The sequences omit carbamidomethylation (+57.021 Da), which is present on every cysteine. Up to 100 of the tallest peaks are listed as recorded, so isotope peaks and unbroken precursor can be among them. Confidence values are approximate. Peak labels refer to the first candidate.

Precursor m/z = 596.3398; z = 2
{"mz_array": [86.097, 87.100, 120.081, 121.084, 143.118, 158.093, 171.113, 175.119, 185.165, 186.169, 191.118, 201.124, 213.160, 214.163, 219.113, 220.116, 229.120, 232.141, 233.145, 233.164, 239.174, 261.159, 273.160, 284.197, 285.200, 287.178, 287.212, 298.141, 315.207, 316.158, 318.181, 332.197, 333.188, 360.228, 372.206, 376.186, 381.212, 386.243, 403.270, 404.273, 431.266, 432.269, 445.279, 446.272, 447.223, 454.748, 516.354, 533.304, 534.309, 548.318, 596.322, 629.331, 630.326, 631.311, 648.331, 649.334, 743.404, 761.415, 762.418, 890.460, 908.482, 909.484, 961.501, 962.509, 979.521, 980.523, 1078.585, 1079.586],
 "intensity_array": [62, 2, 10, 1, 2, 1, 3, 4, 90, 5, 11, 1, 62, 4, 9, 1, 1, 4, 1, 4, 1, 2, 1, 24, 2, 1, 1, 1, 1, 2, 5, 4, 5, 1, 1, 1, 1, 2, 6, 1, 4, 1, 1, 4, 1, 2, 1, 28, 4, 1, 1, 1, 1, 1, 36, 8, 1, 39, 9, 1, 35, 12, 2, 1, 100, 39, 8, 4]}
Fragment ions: 175.119 is y1 +R | 232.141 is y2 +G | 333.188 is y3 +T | 446.272 is y4 +L | 533.304 is y5 +S | 648.331 is y6 +D | 761.415 is y7 +L | 381.212 is y7^2 | 908.482 is y8 +F | 454.748 is y8^2 | 979.521 is y9 +A | 1078.585 is y10 +V | 213.160 is b2 +IV | 284.197 is b3 +A | 431.266 is b4 +F | 158.093 is y1-NH3 | 316.158 is y3-NH3 | 630.326 is y6-H2O | 743.404 is y7-H2O | 372.206 is y7-H2O^2 | 961.501 is y9-H2O | 185.165 is a2 | 403.270 is a4 | 143.118 is internal VA-CO | 171.113 is internal VA | 191.118 is internal AF-CO | 201.124 is internal SL | 219.113 is internal AF | 229.120 is internal LD | 233.164 is internal FL-CO | 261.159 is internal FL | 318.181 is internal VAF | 332.197 is internal AFL | 376.186 is internal FLD | 447.223 is internal AFLD | 86.097 is Imm-L/I | 120.081 is Imm-F | 87.100 is Imm-L/I isotope | 121.084 is Imm-F isotope | 186.169 is a2 isotope | 214.163 is b2 isotope | 220.116 is internal AF isotope | 233.145 is y2 isotope | 285.200 is b3 isotope | 404.273 is a4 isotope | 432.269 is b4 isotope | 534.309 is y5 isotope | 649.334 is y6 isotope | 762.418 is y7 isotope | 909.484 is y8 isotope | 962.509 is y9-H2O isotope | 980.523 is y9 isotope | 1079.586 is y10 isotope
Rank 1: IVAFLDSLTGR
How sure: confident
PTMs: none
Formula: C54H90N14O16
Bonds covered: 10 of 10
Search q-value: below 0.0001
Order taken from the database: none

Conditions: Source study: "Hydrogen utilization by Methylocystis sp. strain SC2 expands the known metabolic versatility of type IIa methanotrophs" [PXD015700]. Sample organism: Methylocystis hydrogenophila. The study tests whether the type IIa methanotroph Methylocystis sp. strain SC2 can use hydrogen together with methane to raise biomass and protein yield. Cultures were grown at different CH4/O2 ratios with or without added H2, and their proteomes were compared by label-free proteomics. Sample details: strain: SC2; material: cells. Protein cleavage by trypsin. Tandem mass spectra were obtained on Q Exactive.